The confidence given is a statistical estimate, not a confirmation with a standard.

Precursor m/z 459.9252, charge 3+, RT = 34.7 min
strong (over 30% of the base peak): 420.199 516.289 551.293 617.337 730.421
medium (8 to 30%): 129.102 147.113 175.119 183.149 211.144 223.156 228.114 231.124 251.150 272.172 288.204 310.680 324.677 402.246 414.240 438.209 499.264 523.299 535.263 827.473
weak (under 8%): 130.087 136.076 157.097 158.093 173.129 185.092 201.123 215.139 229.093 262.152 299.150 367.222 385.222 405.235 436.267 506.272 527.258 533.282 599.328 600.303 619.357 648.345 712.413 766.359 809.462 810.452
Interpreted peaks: 175.119: y1, 288.204: y2, 402.246: y3, 516.289: y4, 617.337: y5, 730.421: y6, 827.473: y7, 414.240: y7^2, 438.209: b4, 551.293: b5, 648.345: b6, 324.677: b6^2, 158.093: y1-NH3, 385.222: y3-NH3, 499.264: y4-NH3, 599.328: y5-H2O, 712.413: y6-H2O, 809.462: y7-H2O, 810.452: y7-NH3, 405.235: y7-H2O^2, 420.199: b4-H2O, 533.282: b5-H2O, 523.299: a5, 183.149: internal-LP-CO, 211.144: internal-LP, 215.139: internal-LT, 223.156: internal-HL-CO, 229.093: internal-NN, 251.150: internal-HL, 436.267: internal-GKHL
Proposed peptide: DGKHLPLTNNIR
ID confidence: 99%
Calculated monoisotopic mass: 1376.7524 Da | Precursor error: +1.0 ppm | Protein: Titin (TTN, Q8WZ42) | Organism: Homo sapiens | Stretches of unproven order: D1-H4

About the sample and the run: Sample organism: Homo sapiens. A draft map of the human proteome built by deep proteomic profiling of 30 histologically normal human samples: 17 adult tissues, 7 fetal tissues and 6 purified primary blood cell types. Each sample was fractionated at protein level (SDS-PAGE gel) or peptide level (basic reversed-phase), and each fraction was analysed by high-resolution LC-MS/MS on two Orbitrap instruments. Recorded for this sample: clinical group: histologically normal; time: fetal; material: heart; extract: basic reversed-phase peptide fractionation; method: basic reversed-phase fractionation, LTQ Orbitrap Elite; fraction: 16. The enzyme used for digestion was trypsin. Peptides were fragmented with HCD.